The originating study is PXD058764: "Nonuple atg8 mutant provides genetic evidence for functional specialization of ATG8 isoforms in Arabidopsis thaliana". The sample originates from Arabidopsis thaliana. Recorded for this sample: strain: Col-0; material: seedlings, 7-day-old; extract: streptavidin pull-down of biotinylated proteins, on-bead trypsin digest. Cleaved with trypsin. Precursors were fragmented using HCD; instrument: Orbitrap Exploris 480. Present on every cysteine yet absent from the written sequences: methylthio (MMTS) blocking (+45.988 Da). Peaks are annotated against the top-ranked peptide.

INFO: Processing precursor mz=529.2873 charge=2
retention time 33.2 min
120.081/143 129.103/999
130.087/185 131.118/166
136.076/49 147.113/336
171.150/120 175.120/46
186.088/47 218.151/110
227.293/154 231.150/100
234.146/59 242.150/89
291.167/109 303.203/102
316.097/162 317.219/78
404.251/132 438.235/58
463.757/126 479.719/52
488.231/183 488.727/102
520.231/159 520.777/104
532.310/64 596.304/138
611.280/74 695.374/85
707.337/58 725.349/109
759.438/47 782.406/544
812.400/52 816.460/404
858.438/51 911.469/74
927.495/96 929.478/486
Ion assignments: 120.081 is imm(F) | 129.103 is y1-H2O | 130.087 is y1-NH3 | 136.076 is imm(Y) | 147.113 is y1 | 303.203 is y3 | 404.251 is y4 | 520.777 is parent-NH3^2 | 532.310 is y5 | 695.374 is y6 | 782.406 is y7 | 812.400 is b7 | 911.469 is b8 | 929.478 is y8
Possible identities:
1. KFSYQTGVK - 0.99
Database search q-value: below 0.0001
Measured neutral mass: 1056.560 Da